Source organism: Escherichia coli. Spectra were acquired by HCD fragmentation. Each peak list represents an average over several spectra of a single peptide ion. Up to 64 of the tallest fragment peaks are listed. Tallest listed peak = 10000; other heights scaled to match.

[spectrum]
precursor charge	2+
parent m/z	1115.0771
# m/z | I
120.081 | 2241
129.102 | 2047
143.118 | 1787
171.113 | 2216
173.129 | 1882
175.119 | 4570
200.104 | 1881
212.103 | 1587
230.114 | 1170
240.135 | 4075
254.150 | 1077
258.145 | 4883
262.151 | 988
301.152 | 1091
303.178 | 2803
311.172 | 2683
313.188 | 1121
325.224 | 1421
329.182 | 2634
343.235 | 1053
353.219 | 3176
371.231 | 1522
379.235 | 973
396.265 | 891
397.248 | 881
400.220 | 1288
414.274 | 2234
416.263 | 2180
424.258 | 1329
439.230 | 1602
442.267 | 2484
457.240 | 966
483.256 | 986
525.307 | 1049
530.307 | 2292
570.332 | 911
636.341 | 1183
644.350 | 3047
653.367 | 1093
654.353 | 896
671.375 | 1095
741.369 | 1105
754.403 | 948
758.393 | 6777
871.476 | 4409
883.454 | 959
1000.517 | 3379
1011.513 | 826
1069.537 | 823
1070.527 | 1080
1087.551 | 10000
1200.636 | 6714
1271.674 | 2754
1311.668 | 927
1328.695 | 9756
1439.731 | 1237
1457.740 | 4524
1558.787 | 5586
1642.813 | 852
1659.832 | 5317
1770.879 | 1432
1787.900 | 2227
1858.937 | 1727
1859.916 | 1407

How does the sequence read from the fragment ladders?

Neutral mass 2228.140 Da (precursor m/z 1115.0771, 2+).

y ladder from the C-terminus, baseline water + proton = 19.018:
y1 175.119: +156.101 = R
y2 303.178: +128.059 = Q
y3 416.263: +113.085 = L/I
y4 530.307: +114.044 = N
y5 644.350: +114.043 = N
y6 758.393: +114.043 = N
y7 871.476: +113.083 = L/I
y8 1000.517: +129.041 = E
y9 1087.551: +87.034 = S
y10 1200.636: +113.085 = L/I
y11 1271.674: +71.038 = A
y12 1328.695: +57.021 = G
y13 1457.740: +129.045 = E
y14 1558.787: +101.047 = T
y15 1659.832: +101.045 = T
y16 1787.900: +128.068 = Q
y17 1858.937: +71.037 = A
MH+ minus the last y ion: 370.21 = an open gap

The b ions, taken from the N-terminus, build up from a proton (1.007):
b2 171.113: +170.106 = a gap that may be A + V, or G + L/I (this step gives no order)
b3 258.145: +87.032 = S
b4 371.231: +113.086 = L/I
b5 442.267: +71.036 = A
b6 570.332: +128.065 = Q
b7 671.375: +101.043 = T

That gives [170.106 Da]SLAQTTEGALSELNNNLQR; these steps do not settle the rest. Mass does not tell L from I, so L stands for either.

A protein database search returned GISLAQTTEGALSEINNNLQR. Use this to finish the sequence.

GI weighs 170.106, for the gap of 170.106.
The peptide's calculated mass is 2228.140 Da.

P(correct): 99%
Peak assignments: {"1087.551": "y9", "1328.695": "y12", "758.393": "y6", "1200.636": "y10", "1558.787": "y14", "1659.832": "y15", "258.145": "b3", "175.119": "y1", "1457.740": "y13", "871.476": "y7", "240.135": "b3-18", "1000.517": "y8", "353.219": "b4-18", "644.350": "y5", "303.178": "y2", "1271.674": "y11", "329.182": "int(GALS)", "442.267": "b5", "530.307": "y4", "414.274": "a5", "1787.900": "y16", "171.113": "b2", "416.263": "y3", "200.104": "int(AQ)", "143.118": "a2", "1858.937": "y17", "212.103": "int(QT-18)", "371.231": "b4", "1770.879": "y16-17", "1859.916": "y17 isotope", "424.258": "b5-18", "400.220": "int(SLAQ)", "1439.731": "y13-18", "636.341": "y11^2+", "230.114": "int(QT)", "313.188": "int(LAQ)", "741.369": "y6-17", "671.375": "b7", "653.367": "b7-18", "301.152": "int(AQT)", "1070.527": "y9-17", "343.235": "a4", "883.454": "b9-18", "1311.668": "y12-17", "570.332": "b6", "654.353": "b7-17", "1642.813": "y15-17", "1011.513": "b11-18", "1069.537": "y9-18"}